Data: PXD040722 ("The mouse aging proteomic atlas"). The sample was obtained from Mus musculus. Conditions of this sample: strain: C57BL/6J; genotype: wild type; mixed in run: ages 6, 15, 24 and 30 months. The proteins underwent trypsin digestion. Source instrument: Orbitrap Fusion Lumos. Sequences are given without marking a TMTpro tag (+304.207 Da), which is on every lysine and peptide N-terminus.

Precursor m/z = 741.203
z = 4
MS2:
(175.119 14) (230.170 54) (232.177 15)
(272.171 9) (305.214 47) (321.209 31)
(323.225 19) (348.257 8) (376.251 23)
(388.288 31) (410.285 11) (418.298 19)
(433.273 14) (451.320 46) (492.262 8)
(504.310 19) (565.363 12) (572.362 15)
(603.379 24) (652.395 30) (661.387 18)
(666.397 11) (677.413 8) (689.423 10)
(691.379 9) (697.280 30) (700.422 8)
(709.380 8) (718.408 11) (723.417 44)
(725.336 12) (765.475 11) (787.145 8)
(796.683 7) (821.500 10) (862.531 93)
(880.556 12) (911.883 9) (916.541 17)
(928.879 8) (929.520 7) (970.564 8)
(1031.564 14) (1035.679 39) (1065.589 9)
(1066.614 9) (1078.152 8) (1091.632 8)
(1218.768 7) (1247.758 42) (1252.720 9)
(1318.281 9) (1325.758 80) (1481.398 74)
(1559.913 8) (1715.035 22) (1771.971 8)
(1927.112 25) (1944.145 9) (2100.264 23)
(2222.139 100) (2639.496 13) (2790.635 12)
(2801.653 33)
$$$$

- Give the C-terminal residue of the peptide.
  Lysine, written K.

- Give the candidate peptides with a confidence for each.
  AQVKPDGTYVKPLSNK
Est. probability: 99%

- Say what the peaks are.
  862.53 [y5+] | 1481.40 [precursor++] | 305.21 [tag ion] | 451.32 [y1+] | 1247.76 [b6+] | 1035.68 [b4+] | 652.40 [y3+] | 1927.11 [y12+] | 603.38 [b3+] | 2100.26 [b11+] | 376.25 [b1+] | 1715.04 [y10+] | 504.31 [b2+] | 565.36 [y2+] | 765.48 [y4+] | 348.26 [a1+] | 787.15 [y13+++]

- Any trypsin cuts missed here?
  It has none.

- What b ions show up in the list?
  b1, b2, b3, b4, b6 and b11.

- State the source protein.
  Peroxisomal acyl-coenzyme A oxidase 1 (Acox1, Q9R0H0), residues 257 to 272; number of other genes with the same peptide: 2.